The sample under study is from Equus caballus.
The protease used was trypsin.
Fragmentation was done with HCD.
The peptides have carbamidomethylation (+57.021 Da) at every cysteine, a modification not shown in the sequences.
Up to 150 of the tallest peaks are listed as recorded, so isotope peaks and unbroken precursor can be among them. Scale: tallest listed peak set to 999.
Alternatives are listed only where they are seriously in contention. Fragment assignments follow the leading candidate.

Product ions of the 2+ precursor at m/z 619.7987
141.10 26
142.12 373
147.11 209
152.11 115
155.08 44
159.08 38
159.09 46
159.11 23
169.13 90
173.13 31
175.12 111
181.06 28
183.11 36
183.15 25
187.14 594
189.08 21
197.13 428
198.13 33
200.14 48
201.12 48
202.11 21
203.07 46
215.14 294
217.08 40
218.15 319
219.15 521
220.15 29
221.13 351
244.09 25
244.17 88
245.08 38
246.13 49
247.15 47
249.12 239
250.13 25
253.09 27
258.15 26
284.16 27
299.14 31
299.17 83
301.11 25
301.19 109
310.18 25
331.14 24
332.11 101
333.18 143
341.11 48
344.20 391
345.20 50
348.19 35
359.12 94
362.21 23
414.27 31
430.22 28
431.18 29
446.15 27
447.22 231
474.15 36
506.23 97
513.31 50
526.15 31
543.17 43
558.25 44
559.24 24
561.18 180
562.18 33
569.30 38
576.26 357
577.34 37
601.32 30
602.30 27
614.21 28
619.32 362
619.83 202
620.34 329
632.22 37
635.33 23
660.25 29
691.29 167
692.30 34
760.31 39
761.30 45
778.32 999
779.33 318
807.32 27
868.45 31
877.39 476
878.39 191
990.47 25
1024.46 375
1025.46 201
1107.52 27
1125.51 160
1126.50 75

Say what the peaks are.
147.11 -> y1 | 187.14 -> a2 | 197.13 -> b2-18 | 198.13 -> b2-18 isotope | 200.14 -> y2-18 | 201.12 -> y2-17 | 203.07 -> int SD | 215.14 -> b2 | 217.08 -> int DE-28 | 218.15 -> y2 | 219.15 -> int FV-28 | 220.15 -> int FV-28 isotope | 221.13 -> int TF-28 | 244.09 -> int EN | 245.08 -> int DE | 247.15 -> int FV | 249.12 -> int TF | 250.13 -> int TF isotope | 301.11 -> int NDA | 332.11 -> int SDE | 333.18 -> y3 | 341.11 -> int DEN-18 | 344.20 -> b3-18 | 345.20 -> b3-18 isotope | 348.19 -> int TFV | 359.12 -> int DEN | 362.21 -> b3 | 447.22 -> y4 | 474.15 -> int DEND | 558.25 -> y5-18 | 576.26 -> y5 | 691.29 -> y6 | 760.31 -> y7-18 | 761.30 -> y7-17 | 778.32 -> y7 | 779.33 -> y7 isotope | 877.39 -> y8 | 878.39 -> y8 isotope | 1024.46 -> y9 | 1025.46 -> y9 isotope | 1125.51 -> y10 | 1126.50 -> y10 isotope

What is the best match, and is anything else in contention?
ITFVSDENDAK
Confidence in the match: very high

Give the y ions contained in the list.
y1, y2, y3, y4, y5, y6, y7, y8, y9 and y10.

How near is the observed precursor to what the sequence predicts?
The error is +0.2 ppm, given a calculated m/z of 619.7986.

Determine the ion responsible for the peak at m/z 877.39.
m/z 877.39 is assigned as y8, that is, the last 8 residues (VSDENDAK), charge 1+.